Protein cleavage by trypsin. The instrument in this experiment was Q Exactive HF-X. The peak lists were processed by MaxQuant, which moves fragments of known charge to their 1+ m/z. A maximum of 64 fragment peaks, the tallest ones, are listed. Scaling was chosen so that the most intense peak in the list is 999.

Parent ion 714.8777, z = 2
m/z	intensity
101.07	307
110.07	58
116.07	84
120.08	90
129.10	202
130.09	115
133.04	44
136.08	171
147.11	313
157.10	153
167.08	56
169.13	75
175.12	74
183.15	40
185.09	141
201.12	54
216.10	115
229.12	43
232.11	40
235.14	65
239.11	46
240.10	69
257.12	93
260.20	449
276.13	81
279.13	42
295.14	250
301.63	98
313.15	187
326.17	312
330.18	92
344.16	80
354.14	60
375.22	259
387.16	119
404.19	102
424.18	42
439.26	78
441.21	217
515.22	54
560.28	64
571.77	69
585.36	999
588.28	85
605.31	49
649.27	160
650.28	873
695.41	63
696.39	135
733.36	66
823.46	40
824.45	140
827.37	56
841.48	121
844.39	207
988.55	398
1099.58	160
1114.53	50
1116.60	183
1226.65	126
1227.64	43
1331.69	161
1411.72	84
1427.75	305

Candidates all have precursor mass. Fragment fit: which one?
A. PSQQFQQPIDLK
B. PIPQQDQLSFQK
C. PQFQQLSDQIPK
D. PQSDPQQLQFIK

PSQQFQQPIDLK, option A.

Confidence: 99%
Matched peaks: 101.07 is immonium Q; 120.08 is immonium F; 129.10 is y1-H2O; 130.09 is y1-NH3; 147.11 is y1; 157.10 is a2; 167.08 is b2-H2O; 185.09 is b2; 201.12 is internal ID-CO; 216.10 is internal SQ; 229.12 is internal ID; 257.12 is internal QQ; 260.20 is y2; 276.13 is internal QF; 295.14 is b3-H2O; 313.15 is b3; 326.17 is internal PID; 344.16 is internal SQQ; 375.22 is y3; 404.19 is internal QQF; 424.18 is b4-NH3; 439.26 is internal PIDL; 441.21 is b4; 560.28 is a5; 585.36 is y5; 588.28 is b5; 695.41 is y6-H2O; 696.39 is y6-NH3; 823.46 is y7-H2O; 824.45 is y7-NH3; 827.37 is b7-NH3; 841.48 is y7; 844.39 is b7; 988.55 is y8; 1099.58 is y9-NH3; 1116.60 is y9; 1226.65 is y10-H2O; 1227.64 is y10-NH3; 1331.69 is y11